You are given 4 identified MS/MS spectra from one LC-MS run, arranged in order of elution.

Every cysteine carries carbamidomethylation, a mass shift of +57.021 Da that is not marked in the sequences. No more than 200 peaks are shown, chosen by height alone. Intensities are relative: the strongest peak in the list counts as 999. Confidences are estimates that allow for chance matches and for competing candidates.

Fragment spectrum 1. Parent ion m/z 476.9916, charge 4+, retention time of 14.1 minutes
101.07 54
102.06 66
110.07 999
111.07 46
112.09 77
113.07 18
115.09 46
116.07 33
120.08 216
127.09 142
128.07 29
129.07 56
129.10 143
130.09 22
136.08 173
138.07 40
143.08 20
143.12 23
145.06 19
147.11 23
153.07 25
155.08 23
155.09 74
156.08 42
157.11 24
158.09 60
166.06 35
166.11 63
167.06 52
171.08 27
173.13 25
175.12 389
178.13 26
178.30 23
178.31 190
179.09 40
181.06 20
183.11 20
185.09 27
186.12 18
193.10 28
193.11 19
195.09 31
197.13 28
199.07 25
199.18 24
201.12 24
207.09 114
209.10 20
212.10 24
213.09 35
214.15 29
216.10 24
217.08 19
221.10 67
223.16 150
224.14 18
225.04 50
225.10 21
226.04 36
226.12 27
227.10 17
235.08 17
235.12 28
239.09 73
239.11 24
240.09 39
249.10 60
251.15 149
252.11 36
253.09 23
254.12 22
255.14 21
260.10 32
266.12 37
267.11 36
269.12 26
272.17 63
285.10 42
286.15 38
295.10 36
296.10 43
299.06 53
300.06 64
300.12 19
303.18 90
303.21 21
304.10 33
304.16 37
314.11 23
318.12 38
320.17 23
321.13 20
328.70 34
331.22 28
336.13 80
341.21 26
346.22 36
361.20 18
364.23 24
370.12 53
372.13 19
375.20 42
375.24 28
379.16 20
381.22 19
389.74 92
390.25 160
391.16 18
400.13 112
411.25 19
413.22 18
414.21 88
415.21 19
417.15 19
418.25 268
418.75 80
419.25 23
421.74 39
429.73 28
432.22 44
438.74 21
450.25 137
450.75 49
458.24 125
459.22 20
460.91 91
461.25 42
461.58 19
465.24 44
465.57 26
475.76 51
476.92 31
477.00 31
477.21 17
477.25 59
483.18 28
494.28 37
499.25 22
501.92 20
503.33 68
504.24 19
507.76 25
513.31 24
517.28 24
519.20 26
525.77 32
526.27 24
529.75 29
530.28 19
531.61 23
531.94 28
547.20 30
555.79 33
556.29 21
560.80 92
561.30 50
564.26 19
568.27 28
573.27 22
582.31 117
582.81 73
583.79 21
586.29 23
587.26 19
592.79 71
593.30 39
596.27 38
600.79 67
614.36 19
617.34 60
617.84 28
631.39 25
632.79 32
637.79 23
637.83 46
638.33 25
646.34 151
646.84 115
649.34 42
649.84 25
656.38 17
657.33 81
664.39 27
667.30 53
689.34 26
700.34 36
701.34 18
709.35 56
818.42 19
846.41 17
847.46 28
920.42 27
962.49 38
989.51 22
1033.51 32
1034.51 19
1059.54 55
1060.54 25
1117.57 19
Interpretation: HLISEEHPDSEQISKR (0.99)
PTMs: none; Theoretical neutral mass: 1903.9388 Da; Protein's organism: Scylla paramamosain
Fragment annotation:
175.12	y1
303.21	y2
390.25	y3
503.33	y4
631.39	y5
847.46	y7
962.49	y8
1059.54	y9
530.28	y9++
251.15	b2
364.23	b3
709.35	b6
846.41	b7
529.75	b9++
573.27	b10++
637.79	b11++
157.11	y1-H2O
158.09	y1-NH3
614.36	y5-NH3
346.22	b3-H2O
564.26	b10-H2O++
223.16	a2
818.42	a7
300.12	internal PDS
483.18	internal SEEH
101.07	Q immonium
102.06	E immonium
110.07	H immonium
112.09	R-NH3 immonium
111.07	H immonium isotope
1060.54	y9 isotope

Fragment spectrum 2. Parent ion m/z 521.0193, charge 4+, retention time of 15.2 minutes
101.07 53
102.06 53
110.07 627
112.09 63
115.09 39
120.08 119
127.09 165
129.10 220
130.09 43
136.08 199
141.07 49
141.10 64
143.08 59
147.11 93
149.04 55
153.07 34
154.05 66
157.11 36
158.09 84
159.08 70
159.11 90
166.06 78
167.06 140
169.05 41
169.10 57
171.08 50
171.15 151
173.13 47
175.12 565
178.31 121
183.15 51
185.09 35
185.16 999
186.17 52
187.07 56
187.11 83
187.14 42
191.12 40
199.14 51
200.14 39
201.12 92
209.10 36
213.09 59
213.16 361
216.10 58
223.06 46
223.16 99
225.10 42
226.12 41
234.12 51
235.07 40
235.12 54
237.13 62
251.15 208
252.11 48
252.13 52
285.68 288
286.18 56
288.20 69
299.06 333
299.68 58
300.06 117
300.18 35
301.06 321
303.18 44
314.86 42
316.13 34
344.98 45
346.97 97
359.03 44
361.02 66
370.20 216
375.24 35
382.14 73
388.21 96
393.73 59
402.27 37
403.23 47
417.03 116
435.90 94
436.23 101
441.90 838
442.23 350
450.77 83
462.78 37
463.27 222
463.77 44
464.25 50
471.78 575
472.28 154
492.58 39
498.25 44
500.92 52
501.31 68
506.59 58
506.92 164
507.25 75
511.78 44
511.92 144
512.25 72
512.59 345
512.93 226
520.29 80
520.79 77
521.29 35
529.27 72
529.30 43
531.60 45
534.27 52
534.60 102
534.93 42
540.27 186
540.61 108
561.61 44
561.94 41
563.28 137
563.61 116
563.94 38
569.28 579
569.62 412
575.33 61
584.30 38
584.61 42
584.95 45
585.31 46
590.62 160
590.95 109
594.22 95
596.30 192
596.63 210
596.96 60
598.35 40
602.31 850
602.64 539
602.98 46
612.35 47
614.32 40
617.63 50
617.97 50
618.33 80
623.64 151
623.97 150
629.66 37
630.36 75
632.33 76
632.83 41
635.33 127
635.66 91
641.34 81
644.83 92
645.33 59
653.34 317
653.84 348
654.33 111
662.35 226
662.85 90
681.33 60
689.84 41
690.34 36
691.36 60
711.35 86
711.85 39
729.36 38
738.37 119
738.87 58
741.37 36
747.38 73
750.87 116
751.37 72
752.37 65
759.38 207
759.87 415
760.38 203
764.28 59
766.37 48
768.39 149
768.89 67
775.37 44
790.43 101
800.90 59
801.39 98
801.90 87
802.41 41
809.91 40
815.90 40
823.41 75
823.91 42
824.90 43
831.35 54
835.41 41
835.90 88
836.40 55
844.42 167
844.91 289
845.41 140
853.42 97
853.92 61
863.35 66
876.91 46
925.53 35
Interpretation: LVVSM(+15.99)PDHEDRRENLVR (0.99)
PTMs: oxidation on M5; Theoretical neutral mass: 2080.0484 Da; Protein's organism: Scylla paramamosain
Fragment annotation:
175.12	y1
501.31	y4
630.36	y5
393.73	y6++
471.78	y7++
314.86	y7+++
529.30	y8++
662.35	y10++
441.90	y10+++
768.39	y12++
512.59	y12+++
561.61	y13+++
590.62	y14+++
623.64	y15+++
213.16	b2
157.11	y1-H2O
158.09	y1-NH3
612.35	y5-H2O
925.53	y7-NH3
462.78	y7-H2O++
463.27	y7-NH3++
585.31	y9-NH3++
653.34	y10-H2O++
653.84	y10-NH3++
711.35	y11-NH3++
759.38	y12-H2O++
759.87	y12-NH3++
876.91	y14-NH3++
185.16	a2
159.11	internal VS-CO
169.10	internal VS-H2O
171.15	internal VV-CO
185.09	internal PD-CO
187.11	internal VS
199.14	internal VV
213.09	internal PD
235.07	internal SM(+15.99)
382.14	internal DHE
594.22	internal PDHED
102.06	E immonium
110.07	H immonium
112.09	R-NH3 immonium
186.17	a2 isotope
442.23	y10+++ isotope
463.77	y7-NH3++ isotope
472.28	y7++ isotope
512.93	y12+++ isotope
561.94	y13+++ isotope
590.95	y14+++ isotope
623.97	y15+++ isotope
654.33	y10-NH3++ isotope
662.85	y10++ isotope
711.85	y11-NH3++ isotope
760.38	y12-NH3++ isotope
768.89	y12++ isotope

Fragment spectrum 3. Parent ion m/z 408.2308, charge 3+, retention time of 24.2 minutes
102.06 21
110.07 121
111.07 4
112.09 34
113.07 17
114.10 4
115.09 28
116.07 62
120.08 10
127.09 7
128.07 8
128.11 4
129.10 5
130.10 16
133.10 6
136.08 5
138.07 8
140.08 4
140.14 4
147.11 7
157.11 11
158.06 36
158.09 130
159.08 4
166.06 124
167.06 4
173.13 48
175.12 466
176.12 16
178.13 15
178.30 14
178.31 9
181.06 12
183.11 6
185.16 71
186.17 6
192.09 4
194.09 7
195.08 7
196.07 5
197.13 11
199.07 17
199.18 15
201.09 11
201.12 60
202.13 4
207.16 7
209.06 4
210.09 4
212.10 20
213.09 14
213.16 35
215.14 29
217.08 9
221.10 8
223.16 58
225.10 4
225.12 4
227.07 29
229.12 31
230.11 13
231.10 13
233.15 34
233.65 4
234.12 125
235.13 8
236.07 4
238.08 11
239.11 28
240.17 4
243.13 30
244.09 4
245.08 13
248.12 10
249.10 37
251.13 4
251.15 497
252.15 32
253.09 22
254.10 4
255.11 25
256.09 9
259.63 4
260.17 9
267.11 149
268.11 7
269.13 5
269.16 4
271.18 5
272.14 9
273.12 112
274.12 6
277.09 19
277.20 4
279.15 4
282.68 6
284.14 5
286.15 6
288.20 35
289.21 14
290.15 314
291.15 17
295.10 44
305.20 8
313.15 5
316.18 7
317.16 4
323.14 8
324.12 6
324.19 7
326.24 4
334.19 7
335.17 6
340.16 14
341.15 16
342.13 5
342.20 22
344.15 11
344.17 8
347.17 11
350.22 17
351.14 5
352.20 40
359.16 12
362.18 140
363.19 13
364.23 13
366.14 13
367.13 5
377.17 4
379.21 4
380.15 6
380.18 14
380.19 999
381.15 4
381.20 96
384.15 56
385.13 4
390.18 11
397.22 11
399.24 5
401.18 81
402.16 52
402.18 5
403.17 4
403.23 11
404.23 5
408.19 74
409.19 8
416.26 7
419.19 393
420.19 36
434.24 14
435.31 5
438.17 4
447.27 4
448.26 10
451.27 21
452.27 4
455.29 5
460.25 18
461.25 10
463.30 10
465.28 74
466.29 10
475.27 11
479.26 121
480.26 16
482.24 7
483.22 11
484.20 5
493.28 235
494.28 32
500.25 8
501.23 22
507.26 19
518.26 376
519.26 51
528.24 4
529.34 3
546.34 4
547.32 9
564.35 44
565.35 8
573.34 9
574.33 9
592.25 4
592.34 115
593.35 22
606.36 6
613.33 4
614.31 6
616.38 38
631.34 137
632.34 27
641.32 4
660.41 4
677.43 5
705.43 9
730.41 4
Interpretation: IHEIVLVEDR (0.99)
PTMs: none; Theoretical neutral mass: 1221.6717 Da; Protein's organism: Scylla paramamosain
Fragment annotation:
175.12	y1
290.15	y2
419.19	y3
518.26	y4
259.63	y4++
631.34	y5
316.18	y5++
730.41	y6
251.15	b2
380.19	b3
493.28	b4
592.34	b5
705.43	b6
157.11	y1-H2O
158.09	y1-NH3
272.14	y2-H2O
273.12	y2-NH3
401.18	y3-H2O
402.16	y3-NH3
201.09	y3-H2O++
500.25	y4-H2O
501.23	y4-NH3
613.33	y5-H2O
614.31	y5-NH3
362.18	b3-H2O
475.27	b4-H2O
574.33	b5-H2O
223.16	a2
352.20	a3
465.28	a4
564.35	a5
677.43	a6
185.16	internal IV-CO
201.12	internal VE-CO
213.16	internal IV
215.14	internal EI-CO
217.08	internal ED-CO
225.12	internal EI-H2O
227.07	internal ED-H2O
229.12	internal VE
239.11	internal HE-CO
243.13	internal EI
245.08	internal ED
249.10	internal HE-H2O
267.11	internal HE
324.19	internal EIV-H2O
326.24	internal IVL
342.20	internal EIV
344.15	internal VED
455.29	internal EIVL
479.26	internal HEIV
102.06	E immonium
110.07	H immonium
112.09	R-NH3 immonium
111.07	H immonium isotope
176.12	y1 isotope
186.17	internal IV-CO isotope
202.13	internal VE-CO isotope
252.15	b2 isotope
268.11	internal HE isotope
274.12	y2-NH3 isotope
291.15	y2 isotope
363.19	b3-H2O isotope
381.20	b3 isotope
402.18	y3-H2O isotope
403.17	y3-NH3 isotope
420.19	y3 isotope
466.29	a4 isotope
480.26	internal HEIV isotope
494.28	b4 isotope
519.26	y4 isotope
565.35	a5 isotope
593.35	b5 isotope
632.34	y5 isotope

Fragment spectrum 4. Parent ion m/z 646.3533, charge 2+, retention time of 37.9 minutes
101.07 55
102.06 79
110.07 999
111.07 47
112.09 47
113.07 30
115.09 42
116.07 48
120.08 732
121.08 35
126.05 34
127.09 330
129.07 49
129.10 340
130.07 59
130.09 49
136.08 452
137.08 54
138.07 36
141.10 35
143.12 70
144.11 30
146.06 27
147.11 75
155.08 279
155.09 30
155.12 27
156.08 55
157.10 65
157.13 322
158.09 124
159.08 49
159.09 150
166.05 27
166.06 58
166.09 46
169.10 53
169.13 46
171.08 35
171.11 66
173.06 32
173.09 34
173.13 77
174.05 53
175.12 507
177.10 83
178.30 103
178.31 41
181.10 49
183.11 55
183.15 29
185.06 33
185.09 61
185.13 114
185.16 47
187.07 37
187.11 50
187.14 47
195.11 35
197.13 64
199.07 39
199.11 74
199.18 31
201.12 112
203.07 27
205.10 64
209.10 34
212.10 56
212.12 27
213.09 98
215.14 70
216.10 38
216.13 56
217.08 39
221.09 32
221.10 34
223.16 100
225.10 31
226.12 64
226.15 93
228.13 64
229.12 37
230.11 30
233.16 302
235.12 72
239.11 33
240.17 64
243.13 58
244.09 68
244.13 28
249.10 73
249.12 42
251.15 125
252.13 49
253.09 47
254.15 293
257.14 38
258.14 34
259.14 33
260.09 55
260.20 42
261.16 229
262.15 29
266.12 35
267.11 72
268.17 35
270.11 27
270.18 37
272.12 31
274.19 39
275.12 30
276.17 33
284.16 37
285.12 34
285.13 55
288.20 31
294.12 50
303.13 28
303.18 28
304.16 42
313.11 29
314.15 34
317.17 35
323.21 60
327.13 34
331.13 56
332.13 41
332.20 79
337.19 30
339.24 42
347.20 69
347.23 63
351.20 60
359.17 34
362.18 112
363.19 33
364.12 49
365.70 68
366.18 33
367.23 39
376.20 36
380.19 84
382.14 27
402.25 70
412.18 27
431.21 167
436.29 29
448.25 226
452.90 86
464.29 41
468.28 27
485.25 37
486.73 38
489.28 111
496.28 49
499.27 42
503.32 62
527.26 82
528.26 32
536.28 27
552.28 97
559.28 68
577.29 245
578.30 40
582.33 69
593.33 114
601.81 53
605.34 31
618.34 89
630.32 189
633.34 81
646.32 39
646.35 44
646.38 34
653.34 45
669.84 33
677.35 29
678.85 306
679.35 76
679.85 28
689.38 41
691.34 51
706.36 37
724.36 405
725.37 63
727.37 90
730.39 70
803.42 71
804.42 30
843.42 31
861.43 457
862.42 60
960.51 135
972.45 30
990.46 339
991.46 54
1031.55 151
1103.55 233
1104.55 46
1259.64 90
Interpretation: FLAVGLSDNTVR (0.99)
PTMs: none; Theoretical neutral mass: 1290.6932 Da; Protein's organism: Scylla paramamosain
Fragment annotation:
175.12	y1
274.19	y2
489.28	y4
691.34	y6
960.51	y9
1031.55	y10
261.16	b2
332.20	b3
803.42	b8
158.09	y1-NH3
233.16	a2
646.35	p++
228.13	internal AVG
258.14	internal GLS
270.18	internal VGL
313.11	internal DNT-H2O
331.13	internal DNT
112.09	R-NH3 immonium
120.08	F immonium
121.08	F immonium isotope

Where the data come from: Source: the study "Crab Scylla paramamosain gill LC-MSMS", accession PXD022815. Organism(s): Scylla paramamosain. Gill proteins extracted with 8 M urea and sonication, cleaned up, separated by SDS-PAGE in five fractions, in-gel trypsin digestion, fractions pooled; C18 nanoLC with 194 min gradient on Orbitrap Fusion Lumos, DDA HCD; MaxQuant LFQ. Proteins were subjected to digestion with trypsin. The instrument was Orbitrap Fusion Lumos, and the fragmentation method was HCD.